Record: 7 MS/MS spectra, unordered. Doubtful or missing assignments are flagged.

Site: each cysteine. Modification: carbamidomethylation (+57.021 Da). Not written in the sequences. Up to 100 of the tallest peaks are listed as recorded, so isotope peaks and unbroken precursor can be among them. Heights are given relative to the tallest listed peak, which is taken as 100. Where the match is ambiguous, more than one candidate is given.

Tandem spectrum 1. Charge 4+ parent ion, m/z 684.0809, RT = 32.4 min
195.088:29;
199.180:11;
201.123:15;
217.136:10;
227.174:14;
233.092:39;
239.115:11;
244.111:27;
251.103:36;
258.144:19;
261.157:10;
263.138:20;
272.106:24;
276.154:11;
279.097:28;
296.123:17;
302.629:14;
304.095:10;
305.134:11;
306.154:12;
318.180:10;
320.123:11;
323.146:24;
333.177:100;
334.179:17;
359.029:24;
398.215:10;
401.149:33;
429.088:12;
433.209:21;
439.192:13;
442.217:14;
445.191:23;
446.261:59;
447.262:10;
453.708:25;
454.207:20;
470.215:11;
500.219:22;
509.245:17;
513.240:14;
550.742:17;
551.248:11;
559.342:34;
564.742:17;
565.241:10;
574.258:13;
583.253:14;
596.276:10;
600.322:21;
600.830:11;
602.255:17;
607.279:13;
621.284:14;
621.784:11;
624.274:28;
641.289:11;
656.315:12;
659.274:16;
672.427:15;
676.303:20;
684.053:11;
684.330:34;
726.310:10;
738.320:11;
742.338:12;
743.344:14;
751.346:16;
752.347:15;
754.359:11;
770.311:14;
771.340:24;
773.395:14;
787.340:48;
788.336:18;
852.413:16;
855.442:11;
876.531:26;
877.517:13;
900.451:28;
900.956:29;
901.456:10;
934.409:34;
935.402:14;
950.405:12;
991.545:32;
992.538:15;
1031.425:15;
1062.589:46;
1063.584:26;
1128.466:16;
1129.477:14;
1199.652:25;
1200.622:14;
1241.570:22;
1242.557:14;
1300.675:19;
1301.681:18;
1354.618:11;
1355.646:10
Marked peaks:
251.103	a(2)
258.144	y(2)-H2O
276.154	y(2)
279.097	b(2)
318.180	internal-GFL
320.123	internal-DGF
323.146	internal-HGQ
333.177	y(3)
334.179	y(3) M+1
401.149	internal-PCE(+14.02)
433.209	internal-DGFL
439.192	internal-DSVH
446.261	y(4)
447.262	y(4) M+1
470.215	internal-HGQF
500.219	internal-PCE(+14.02)V
559.342	y(5)
574.258	a(5)
600.322	y(11)^2
600.830	y(11)^2 M+1
602.255	b(5)
659.274	b(6)
672.427	y(6)
738.320	internal-PCE(+14.02)VTH
770.311	b(7)-NH3
787.340	b(7)
876.531	y(8)
900.451	y(16)^2
900.956	y(16)^2 M+1
901.456	y(16)^2 M+2
934.409	b(8)
991.545	y(9)
1031.425	b(18)^2
1062.589	y(10)
1063.584	y(10) M+1
1199.652	y(11)
1300.675	y(12)
1301.681	y(12) M+1
ID: YDSVHGQFPCE(+14.02)VTHADGFLLIGEK
Certainty: strong, 90%
Monoisotopic mass: 2732.2905 Da
Protein: Glyceraldehyde-3-phosphate dehydrogenase (PF3D7_1462800, Q8IKK7)
Protein's organism: Plasmodium falciparum
Residues whose order the peaks leave open: Y1-D2, S3-H5, P9-V12, G17-F18, E23-K24

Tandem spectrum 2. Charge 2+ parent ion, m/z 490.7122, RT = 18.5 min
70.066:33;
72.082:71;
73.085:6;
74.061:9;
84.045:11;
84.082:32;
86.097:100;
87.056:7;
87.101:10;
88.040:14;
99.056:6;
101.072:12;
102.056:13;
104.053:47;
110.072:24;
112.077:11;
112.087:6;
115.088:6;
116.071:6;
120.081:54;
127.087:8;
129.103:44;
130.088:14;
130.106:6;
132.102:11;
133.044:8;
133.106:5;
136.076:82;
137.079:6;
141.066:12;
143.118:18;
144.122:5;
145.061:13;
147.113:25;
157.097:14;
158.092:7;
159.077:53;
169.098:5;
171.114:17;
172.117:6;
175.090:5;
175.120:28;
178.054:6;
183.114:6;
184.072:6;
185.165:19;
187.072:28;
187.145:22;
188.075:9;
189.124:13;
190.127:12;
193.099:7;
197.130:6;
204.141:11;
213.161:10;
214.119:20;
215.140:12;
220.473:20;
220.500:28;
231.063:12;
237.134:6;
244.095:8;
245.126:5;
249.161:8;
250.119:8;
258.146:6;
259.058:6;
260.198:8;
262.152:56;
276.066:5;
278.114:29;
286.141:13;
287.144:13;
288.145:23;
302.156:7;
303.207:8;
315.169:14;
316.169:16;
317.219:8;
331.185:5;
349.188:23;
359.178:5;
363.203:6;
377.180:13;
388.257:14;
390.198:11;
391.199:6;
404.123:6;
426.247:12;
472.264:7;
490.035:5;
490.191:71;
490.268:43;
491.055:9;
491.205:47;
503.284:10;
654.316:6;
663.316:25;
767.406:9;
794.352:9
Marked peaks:
84.082	immonium K-NH3
86.097	immonium L/I
87.101	immonium L/I M+1
88.040	a(1)
104.053	immonium M
129.103	y(1)-H2O
130.088	y(1)-NH3
130.106	y(1)-H2O M+1
133.044	immonium C(cam)
147.113	y(1)
159.077	a(2)
187.072	b(2)
188.075	b(2) M+1
244.095	internal-DAG
260.198	y(2)
317.219	y(3)
388.257	y(4)
404.123	internal-CDAG
503.284	y(5)
663.316	y(6)
794.352	y(7)
ID: DAMCDAGLK
Certainty: strong, 95%
Monoisotopic mass: 979.4103 Da
Protein: phosphatidylinositol 3-kinase (PF3D7_0515300, Q8I3V5)
Protein's organism: Plasmodium falciparum
Residues whose order the peaks leave open: D1-A2

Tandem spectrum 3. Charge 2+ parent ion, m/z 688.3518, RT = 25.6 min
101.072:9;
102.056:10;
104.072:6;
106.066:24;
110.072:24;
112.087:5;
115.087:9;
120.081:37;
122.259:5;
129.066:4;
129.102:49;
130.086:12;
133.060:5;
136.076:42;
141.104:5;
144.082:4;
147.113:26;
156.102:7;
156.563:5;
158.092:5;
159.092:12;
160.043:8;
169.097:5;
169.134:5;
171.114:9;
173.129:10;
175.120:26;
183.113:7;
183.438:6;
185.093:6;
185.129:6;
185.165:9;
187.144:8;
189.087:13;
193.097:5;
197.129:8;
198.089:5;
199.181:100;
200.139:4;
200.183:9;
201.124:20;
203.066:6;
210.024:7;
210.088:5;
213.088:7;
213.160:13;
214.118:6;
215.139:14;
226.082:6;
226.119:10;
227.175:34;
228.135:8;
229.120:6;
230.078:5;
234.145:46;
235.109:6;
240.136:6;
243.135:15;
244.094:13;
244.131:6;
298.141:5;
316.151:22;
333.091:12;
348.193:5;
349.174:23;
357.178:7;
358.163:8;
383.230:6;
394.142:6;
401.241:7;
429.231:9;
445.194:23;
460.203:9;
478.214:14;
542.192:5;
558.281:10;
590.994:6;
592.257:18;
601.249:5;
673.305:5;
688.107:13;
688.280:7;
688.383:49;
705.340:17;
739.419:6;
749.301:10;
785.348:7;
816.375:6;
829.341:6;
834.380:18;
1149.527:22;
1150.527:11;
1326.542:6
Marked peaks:
102.056	immonium E
129.102	y(1)-H2O
130.086	y(1)-NH3
147.113	y(1)
199.181	a(2)
200.183	a(2) M+1
227.175	b(2)
234.145	y(2)
298.141	internal-LSD-H2O
316.151	internal-LSD
349.174	y(3)
357.178	internal-ELN
358.163	internal-DIE
401.241	a(4)
429.231	b(4)
445.194	internal-SDIE
460.203	y(4)-H2O
478.214	y(4)
592.257	y(5)
705.340	y(6)
816.375	y(7)-H2O
834.380	y(7)
1149.527	y(10)
1150.527	y(10) M+1
ID: ILSDIELNEN(+0.98)SK
Certainty: very strong, 99%
Monoisotopic mass: 1374.6878 Da
Protein: Phosphoethanolamine N-methyltransferase (PMT, Q8IDQ9)
Protein's organism: Plasmodium falciparum
Residues whose order the peaks leave open: S3-D4

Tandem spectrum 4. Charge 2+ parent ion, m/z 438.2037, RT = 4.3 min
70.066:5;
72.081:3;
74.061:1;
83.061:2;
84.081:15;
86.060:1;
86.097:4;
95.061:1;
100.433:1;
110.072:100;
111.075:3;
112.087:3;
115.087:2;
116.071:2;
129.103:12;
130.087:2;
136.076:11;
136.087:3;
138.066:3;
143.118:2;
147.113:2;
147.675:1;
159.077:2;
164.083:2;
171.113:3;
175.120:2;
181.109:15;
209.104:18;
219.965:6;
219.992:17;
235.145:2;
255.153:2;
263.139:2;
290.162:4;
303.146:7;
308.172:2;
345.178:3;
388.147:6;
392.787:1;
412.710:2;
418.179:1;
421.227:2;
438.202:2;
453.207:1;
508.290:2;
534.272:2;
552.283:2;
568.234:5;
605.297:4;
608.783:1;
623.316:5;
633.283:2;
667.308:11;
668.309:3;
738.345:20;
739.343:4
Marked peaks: nothing assigned
ID: unknown

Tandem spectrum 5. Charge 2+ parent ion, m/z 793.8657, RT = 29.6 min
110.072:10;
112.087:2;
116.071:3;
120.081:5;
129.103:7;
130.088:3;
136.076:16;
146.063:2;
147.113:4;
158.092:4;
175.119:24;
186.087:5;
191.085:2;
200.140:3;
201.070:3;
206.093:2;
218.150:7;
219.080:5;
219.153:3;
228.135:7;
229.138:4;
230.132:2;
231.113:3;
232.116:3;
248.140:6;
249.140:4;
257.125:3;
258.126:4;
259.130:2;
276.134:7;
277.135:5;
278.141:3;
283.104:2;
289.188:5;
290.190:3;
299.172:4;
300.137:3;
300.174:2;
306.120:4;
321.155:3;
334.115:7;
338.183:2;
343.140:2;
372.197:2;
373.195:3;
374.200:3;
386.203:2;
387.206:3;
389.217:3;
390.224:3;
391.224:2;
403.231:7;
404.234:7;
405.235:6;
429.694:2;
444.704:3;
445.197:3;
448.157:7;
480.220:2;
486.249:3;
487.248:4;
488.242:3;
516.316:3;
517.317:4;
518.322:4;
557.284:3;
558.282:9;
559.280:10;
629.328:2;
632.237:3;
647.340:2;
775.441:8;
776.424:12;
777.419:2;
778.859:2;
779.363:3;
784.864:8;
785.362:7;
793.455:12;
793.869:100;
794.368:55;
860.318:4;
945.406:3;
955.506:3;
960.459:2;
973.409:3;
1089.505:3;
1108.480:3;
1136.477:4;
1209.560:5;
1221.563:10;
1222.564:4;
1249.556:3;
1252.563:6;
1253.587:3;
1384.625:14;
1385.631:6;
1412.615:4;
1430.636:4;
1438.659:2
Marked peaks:
112.087	immonium R-NH3
136.076	immonium Y
158.092	y(1)-NH3
175.119	y(1)
191.085	a(2)
201.070	b(2)-H2O
219.080	b(2)
300.137	b(3)-H2O
321.155	y(2)-NH3
338.183	y(2)
632.237	b(5)
784.864	precursor-H2O^2
785.362	precursor-H2O^2 M+1
793.869	precursor^2
794.368	precursor^2 M+1
860.318	b(7)
955.506	y(7)
973.409	b(8)
1089.505	y(8)-NH3
1108.480	a(9)
1136.477	b(9)
1221.563	a(10)
1222.564	a(10) M+1
1249.556	b(10)
1252.563	y(9)-NH3
1384.625	a(11)
1385.631	a(11) M+1
1412.615	b(11)
1438.659	y(11)-NH3
ID: MSVYENNIYIYR plus a sodium ion in place of a proton (+21.982 Da), site not determined
Certainty: strong, 90%
Protein: Serine/threonine protein kinase VPS15, putative (PF3D7_0823000, Q8IB64)
Protein's organism: Plasmodium falciparum

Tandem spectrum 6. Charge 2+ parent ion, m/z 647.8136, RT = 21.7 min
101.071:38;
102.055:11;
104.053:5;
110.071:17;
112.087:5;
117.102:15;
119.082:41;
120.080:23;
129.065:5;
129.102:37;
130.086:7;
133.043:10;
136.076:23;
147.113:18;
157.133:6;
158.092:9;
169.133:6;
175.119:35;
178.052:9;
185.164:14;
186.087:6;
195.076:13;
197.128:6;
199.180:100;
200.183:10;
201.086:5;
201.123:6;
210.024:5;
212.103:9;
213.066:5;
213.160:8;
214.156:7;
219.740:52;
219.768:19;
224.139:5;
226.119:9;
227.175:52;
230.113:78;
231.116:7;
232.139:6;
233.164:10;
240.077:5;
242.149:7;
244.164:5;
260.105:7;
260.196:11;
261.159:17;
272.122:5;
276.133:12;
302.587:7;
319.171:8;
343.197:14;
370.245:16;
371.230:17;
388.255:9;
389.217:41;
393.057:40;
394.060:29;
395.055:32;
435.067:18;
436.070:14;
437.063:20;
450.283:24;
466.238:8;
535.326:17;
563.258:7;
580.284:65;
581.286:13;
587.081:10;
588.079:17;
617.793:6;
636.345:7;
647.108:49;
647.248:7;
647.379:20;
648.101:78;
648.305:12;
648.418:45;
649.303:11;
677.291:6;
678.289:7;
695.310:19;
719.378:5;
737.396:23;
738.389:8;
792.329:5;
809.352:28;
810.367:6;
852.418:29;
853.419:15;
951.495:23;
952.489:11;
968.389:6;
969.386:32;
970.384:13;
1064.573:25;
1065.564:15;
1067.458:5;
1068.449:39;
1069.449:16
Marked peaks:
112.087	immonium R-NH3
120.080	immonium F
133.043	immonium C(cam)
158.092	y(1)-NH3
175.119	y(1)
199.180	a(2)
200.183	a(2) M+1
227.175	b(2)
232.139	y(2)
319.171	y(3)
466.238	y(4)
563.258	y(5)-NH3
580.284	y(5)
581.286	y(5) M+1
677.291	y(6)-H2O
678.289	y(6)-NH3
695.310	y(6)
792.329	y(7)-NH3
809.352	y(7)
969.386	y(8)
970.384	y(8) M+1
1068.449	y(9)
1069.449	y(9) M+1
ID: IIVCNN(+0.98)NFSGR
Certainty: very strong, 98%
Monoisotopic mass: 1293.6136 Da
Protein: Ornithine aminotransferase (OAT, Q6LFH8)
Protein's organism: Plasmodium falciparum
Residues whose order the peaks leave open: none

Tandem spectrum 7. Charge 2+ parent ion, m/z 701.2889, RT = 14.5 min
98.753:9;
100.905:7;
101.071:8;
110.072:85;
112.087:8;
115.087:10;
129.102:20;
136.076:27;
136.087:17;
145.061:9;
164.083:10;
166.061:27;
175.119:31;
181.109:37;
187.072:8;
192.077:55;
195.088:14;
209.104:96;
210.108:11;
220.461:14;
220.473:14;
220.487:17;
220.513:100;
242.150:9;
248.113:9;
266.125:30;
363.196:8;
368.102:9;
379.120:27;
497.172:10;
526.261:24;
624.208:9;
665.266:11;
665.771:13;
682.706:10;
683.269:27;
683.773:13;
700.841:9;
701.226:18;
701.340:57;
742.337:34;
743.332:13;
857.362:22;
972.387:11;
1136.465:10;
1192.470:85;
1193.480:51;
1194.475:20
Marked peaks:
110.072	immonium H
112.087	immonium R-NH3
136.076	immonium Y
175.119	y(1)
181.109	a(2)
195.088	internal-HG
209.104	b(2)
210.108	b(2) M+1
248.113	b(3)-H2O
266.125	b(3)
363.196	y(3)
526.261	y(4)
665.266	y(11)^2
665.771	y(11)^2 M+1
742.337	y(6)
857.362	y(7)
972.387	y(8)
1192.470	y(10)
1193.480	y(10) M+1
1194.475	y(10) M+2
ID: AHGYDDSEYSTR as its M+1 isotope
Certainty: very strong, 99%
Monoisotopic mass: 1399.5640 Da
Protein: AP2 domain transcription factor AP2-O5, putative (PF3D7_1449500, Q8IKY0)
Protein's organism: Plasmodium falciparum
Residues whose order the peaks leave open: S7-E8, S10-T11

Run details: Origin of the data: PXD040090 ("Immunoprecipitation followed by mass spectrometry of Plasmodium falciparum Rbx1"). Source organism: Plasmodium falciparum 3D7. Conditions of this sample: treatment: Myc-Trap immunoprecipitation; extract: anti-Myc immunoprecipitate eluate. Proteins were proteolysed with trypsin. Note that the data were acquired on Q Exactive HF with HCD fragmentation.